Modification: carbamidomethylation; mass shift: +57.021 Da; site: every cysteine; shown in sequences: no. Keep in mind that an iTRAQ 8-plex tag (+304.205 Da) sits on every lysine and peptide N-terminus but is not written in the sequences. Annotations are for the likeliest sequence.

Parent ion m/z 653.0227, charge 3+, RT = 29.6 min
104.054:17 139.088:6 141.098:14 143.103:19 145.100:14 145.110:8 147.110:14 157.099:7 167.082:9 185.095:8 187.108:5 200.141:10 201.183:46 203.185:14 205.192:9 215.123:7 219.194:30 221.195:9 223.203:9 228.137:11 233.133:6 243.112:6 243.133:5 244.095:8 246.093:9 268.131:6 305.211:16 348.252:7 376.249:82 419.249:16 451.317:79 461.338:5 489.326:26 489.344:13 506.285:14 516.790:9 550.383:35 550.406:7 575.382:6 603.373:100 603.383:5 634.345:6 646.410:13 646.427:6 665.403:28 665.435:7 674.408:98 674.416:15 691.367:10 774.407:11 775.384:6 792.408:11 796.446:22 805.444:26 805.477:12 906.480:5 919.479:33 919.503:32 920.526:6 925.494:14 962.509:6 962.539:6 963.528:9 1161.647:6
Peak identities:
451.317 y1
550.383 y2
665.403 y3
796.446 y4
925.494 y5
376.249 b1
489.326 b2
603.373 b3
674.416 b4
805.444 b5
919.503 b6
348.252 a1
461.338 a2
575.382 a3
243.133 int LE
104.054 M immonium
305.211 intact tag
Plausible peptides:
1) ALNAMNLEMDVK, probability 0.99
Mods: only the fixed ones; Molecular formula: C70[13C]14H145N21[15N]2O25S2; Bonds covered: 11 of 11; Observed mass: 1956.046 Da; Residues whose order the peaks leave open: none

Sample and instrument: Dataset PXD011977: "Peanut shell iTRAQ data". organism=Arachis hypogaea. Sample conditions: run type: fraction series; material: shell; extract: high-pH reversed-phase peptide fraction; itraq channels: mixed treatment conditions. Peptides were generated by digestion with trypsin. Acquisition instrument: TripleTOF 5600.